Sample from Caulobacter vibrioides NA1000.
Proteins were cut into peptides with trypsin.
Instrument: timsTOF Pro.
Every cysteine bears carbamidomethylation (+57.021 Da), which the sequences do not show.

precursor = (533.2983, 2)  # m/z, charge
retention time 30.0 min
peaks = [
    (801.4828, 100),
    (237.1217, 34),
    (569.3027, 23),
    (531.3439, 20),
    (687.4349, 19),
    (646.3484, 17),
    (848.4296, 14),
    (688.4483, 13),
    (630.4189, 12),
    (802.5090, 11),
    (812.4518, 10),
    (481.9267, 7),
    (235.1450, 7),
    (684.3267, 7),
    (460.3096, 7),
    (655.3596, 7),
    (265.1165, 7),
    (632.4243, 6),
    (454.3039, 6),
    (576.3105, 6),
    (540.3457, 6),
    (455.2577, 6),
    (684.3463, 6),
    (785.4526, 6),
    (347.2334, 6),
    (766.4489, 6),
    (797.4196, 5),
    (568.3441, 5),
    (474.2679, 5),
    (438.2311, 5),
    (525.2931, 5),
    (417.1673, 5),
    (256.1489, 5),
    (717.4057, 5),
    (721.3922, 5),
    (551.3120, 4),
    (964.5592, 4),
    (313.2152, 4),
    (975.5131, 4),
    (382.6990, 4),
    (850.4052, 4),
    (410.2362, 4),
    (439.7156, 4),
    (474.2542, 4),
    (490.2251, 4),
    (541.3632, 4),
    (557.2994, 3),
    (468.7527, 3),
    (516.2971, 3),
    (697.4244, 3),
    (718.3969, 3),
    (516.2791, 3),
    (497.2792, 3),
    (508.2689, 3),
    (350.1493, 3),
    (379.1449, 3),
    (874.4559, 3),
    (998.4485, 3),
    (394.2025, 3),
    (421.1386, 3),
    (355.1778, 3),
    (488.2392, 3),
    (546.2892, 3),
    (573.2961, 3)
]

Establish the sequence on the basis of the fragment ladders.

Precursor (2+) at m/z 533.2983: neutral mass 1064.582 Da.

y series, reading in from the C-terminus, initial value water plus a proton (19.018):
y ion 347.2334: +328.2156 = a stretch of undetermined residues
y ion 460.3096: +113.0762 = L/I
y ion 531.3439: +71.0343 = A
y ion 630.4189: +99.0750 = V
y ion 687.4349: +57.0160 = G
y ion 801.4828: +114.0479 = N
y ion 964.5592: +163.0764 = Y
Delta (MH+ - last y): 101.03 = T

Reading, N- to C-terminus: TYNGVAL[328.2156 Da] (unresolved stretches are given as masses). Leu and Ile weigh the same, so both are written L.

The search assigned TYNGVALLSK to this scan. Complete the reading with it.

LSK weighs 328.211, for the gap of 328.2156.
Peptide mass: 1064.587 Da (calculated).

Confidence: almost certain, 99%
Annotated peaks:
y3+	347.2334
y4+	460.3096
y5+	531.3439
y6+	630.4189
y7+	687.4349
y8+	801.4828
y9+	964.5592
b2+	265.1165
y9-NH3++	474.2679
a2+	237.1217